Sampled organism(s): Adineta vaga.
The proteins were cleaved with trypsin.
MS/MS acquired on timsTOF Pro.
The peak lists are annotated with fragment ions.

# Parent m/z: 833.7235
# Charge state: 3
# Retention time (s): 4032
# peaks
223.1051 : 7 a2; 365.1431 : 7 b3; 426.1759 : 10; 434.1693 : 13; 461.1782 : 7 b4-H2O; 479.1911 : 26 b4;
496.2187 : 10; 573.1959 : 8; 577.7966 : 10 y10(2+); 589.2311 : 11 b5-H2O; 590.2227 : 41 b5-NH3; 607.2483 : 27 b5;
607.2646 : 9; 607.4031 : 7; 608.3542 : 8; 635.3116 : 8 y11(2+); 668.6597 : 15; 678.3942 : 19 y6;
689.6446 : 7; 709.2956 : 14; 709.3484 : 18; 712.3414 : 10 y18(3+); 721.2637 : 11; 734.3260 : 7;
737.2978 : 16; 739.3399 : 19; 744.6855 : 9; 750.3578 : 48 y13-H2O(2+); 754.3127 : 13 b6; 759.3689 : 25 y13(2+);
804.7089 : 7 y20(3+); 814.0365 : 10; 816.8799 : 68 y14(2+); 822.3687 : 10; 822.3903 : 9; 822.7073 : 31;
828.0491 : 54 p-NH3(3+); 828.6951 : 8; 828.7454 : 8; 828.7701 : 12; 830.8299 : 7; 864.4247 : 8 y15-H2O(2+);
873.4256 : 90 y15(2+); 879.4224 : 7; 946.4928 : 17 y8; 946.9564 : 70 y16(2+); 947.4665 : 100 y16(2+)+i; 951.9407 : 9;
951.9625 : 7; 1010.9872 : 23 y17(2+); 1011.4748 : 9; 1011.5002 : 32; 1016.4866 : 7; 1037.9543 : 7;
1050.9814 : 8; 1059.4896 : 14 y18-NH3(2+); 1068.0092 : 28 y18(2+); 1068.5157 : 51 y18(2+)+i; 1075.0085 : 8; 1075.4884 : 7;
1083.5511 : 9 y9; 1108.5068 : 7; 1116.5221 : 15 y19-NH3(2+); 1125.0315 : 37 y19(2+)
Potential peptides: {"SYNNQFLDTFDAHHMAVYAVR": 0.99}
Modifications: none
Molecular formula: C112H159N31O33S
Calculated mass: 2498.1437 Da
Precursor error: +2.0 ppm
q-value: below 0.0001
Residues the ladder does not order: T9-F10, H14-M15, A16-R21